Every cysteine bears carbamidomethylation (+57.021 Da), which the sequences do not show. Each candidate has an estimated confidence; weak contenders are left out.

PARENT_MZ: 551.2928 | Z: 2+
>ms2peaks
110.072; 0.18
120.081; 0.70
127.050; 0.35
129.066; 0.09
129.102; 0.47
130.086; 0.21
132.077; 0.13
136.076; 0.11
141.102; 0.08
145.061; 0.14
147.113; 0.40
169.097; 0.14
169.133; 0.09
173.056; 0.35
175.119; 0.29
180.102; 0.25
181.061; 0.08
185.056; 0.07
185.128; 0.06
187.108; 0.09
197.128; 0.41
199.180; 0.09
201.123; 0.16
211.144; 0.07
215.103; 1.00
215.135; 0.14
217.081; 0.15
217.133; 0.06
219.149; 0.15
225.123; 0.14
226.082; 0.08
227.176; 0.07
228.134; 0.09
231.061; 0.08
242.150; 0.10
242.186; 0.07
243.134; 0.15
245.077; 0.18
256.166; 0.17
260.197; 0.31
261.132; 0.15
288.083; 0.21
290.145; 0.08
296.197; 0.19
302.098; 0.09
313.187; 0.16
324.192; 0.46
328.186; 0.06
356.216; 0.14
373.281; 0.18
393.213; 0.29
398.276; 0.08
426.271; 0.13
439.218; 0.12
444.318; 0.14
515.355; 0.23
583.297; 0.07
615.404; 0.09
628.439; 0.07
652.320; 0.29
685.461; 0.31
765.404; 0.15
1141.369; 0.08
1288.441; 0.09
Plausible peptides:
- GDDEGLAALLK: 0.99
Modified residues: none
Molecular formula: C47H80N12O18
Intensity explained: 31%
Cleavages seen: 9 of 10
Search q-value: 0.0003
Source protein: Ankyrin repeat domain-containing protein 50 isoform X1 (LOC118280479, A0A9R0F2A9)
Protein positions: 1067-1077
Protein's organism: Spodoptera frugiperda
Neutral mass: 1100.571 Da
Residues whose order the peaks leave open: G1-D2
Peak identities:
ion	m/z
y1	147.11
y2	260.20
y3	373.28
y4	444.32
y5	515.36
y6	628.44
y7	685.46
b2	173.06
b3	288.08
y1-H2O	129.10
y1-NH3	130.09
y2-H2O	242.19
a2	145.06
GLA internal	242.15
LAA internal	256.17
DEG internal	302.10
GLAA internal	313.19

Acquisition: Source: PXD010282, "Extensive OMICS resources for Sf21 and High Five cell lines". Species in the dataset: Spodoptera frugiperda and Trichoplusia ni. Sample conditions: strain: Sf21; material: cells; extract: tryptic peptides, high pH reversed-phase prefractionated; method: MaxQuant Andromeda peak list, HCD FTMS. The proteins were cleaved with trypsin. The software merged each recognised isotope cluster into one peak at charge 1.